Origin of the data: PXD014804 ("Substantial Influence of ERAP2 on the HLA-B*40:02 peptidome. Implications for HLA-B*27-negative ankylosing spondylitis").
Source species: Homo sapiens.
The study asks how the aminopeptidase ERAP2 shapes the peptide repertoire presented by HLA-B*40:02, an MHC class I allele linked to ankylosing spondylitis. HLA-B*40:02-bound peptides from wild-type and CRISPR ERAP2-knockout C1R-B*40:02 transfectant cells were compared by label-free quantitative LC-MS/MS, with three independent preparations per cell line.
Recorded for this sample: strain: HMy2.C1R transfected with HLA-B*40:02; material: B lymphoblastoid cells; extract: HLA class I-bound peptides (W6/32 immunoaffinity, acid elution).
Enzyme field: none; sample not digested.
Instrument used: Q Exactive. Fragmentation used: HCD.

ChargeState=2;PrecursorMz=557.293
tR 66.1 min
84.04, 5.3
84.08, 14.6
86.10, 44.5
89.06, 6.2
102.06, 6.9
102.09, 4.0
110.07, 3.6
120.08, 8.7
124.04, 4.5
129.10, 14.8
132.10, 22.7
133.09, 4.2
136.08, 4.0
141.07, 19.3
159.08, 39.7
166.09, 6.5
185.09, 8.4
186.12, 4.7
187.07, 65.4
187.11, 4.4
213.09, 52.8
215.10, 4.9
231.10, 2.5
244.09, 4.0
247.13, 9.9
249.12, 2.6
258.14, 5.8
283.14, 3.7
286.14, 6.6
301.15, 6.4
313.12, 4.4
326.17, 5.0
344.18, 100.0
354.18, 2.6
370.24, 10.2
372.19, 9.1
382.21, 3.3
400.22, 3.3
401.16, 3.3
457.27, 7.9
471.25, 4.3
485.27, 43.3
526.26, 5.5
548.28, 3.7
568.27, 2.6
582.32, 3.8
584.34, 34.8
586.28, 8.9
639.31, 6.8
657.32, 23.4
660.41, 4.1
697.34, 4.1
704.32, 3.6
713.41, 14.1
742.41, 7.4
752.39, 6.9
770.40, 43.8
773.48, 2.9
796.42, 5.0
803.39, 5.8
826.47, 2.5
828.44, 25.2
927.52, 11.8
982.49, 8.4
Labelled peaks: y1 +L (132.10), y2 +D (247.13), y3 +P (344.18), y4 +I (457.27), y7 +GKA (713.41), y8 +D (828.44), y9 +V (927.52), b2 +GE (187.07), b3 +V (286.14), b4 +D (401.16), b6 +GK (586.28), b7 +A (657.32), b8 +I (770.40), b10 +PD (982.49), y3-H2O (326.17), b6-H2O (568.27), b7-H2O (639.31), b8-H2O (752.39), a2 (159.08), a3 (258.14), a8 (742.41), prec-H2O^2 (548.28), int PD-CO (185.09), int GK (186.12), int VD-CO (187.11), int PD (213.09), int VD (215.10), int DGK (301.15), int GKAI (370.24), int DGKA (372.19), int VDGK (400.22), immonium E-H2O (84.04), immonium K-NH3 (84.08), immonium L/I (86.10), immonium E (102.06)
Top hit: GEVDGKAIPDL
Confidence in the match: 99%
Modifications: none
Calculated mass: 1112.5714 Da
Matched intensity: 73%
Backbone bonds with an ion: 8 of 10
Order not shown by the fragments: G1-E2, G5-K6